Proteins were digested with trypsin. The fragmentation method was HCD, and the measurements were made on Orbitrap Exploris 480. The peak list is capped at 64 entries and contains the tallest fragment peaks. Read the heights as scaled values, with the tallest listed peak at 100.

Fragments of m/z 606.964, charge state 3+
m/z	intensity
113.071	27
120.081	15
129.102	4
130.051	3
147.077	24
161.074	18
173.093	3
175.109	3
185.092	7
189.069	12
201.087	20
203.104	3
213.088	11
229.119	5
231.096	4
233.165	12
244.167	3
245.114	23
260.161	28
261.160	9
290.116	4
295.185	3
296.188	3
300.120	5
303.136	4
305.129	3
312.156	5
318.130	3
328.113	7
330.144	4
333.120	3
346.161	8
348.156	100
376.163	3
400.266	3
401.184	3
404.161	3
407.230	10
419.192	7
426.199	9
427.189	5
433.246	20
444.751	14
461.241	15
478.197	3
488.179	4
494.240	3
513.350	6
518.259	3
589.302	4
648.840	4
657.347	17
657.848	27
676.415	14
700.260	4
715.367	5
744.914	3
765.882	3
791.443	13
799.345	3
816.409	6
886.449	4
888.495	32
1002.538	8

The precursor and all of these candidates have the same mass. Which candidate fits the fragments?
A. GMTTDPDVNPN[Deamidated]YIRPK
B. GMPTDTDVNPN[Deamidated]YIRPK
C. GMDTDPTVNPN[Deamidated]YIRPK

Choose A, GMTTDPDVNPN[Deamidated]YIRPK.

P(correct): 99%
Peak assignments: y1-18 129.102; a2 161.074; b2 189.069; y2 244.167; b3 290.116; int(TTD-18) 300.120; int(PDV) 312.156; int(TTD) 318.130; int(DPD) 328.113; y3 400.266; int(PDVN) 426.199; y7^2+ 444.751; b5-18 488.179; y4 513.350; y11-17^2+ 648.840; y11^2+ 657.347; y11^2+ isotope 657.848; y5 676.415; b7-18 700.260; y6 791.443; y7 888.495; y8 1002.538